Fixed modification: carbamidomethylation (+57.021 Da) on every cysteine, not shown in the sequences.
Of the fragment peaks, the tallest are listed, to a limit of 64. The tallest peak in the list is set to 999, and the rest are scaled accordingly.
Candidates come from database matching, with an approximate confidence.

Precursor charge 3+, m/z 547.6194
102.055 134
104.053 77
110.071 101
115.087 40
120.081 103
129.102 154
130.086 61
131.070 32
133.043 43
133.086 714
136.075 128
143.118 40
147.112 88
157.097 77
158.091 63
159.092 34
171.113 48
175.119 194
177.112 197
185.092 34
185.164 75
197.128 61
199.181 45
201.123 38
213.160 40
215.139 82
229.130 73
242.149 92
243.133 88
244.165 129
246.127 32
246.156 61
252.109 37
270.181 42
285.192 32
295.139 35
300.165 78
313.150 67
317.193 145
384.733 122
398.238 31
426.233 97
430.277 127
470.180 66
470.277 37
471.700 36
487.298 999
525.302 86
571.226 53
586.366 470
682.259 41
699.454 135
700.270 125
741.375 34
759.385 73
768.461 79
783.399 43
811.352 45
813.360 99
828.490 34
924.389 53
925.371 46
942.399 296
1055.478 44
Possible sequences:
1) MSHNTELEIVGLAAR [0.99]
Formula: C69H117N21O23S
Precursor error: +0.7 ppm
Share of listed intensity explained: 63%
Protein match: Apolipoprotein B-100 isoform X1 (apobb.1, A0A1S3M8X5)
Protein positions: 1770-1784
Organism: Salmo salar
Precursor neutral mass: 1639.836 Da
Peptide ends: one end was not made by the enzyme
Ions assigned: imm. E at 102.055, imm. M at 104.053, imm. H at 110.071, int VG-28 at 129.102, int GL-28 at 143.118, int VG at 157.097, y1-17 at 158.091, int GL at 171.113, y1 at 175.119, int IV-28 at 185.164, int IV at 213.160, int EL-28 at 215.139, y2-17 at 229.130, int GLA at 242.149, int EL at 243.133, y2 at 246.156, int HN at 252.109, int IVG at 270.181, y3-17 at 300.165, y3 at 317.193, y4 at 430.277, b4 at 470.180, y5-17 at 470.277, b8(2+) at 471.700, y5 at 487.298, b5 at 571.226, y6 at 586.366, b6-18 at 682.259, y7 at 699.454, b6 at 700.270, b7 at 813.360, y8 at 828.490, b8-18 at 924.389, b8-17 at 925.371, b8 at 942.399, b9 at 1055.478

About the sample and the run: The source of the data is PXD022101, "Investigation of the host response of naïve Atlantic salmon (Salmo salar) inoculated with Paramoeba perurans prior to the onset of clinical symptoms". In terms of species, the sample is from Salmo salar. Conditions of this sample: material: blood serum. The peptides come from proteins digested with trypsin. Acquisition: HCD on Q Exactive.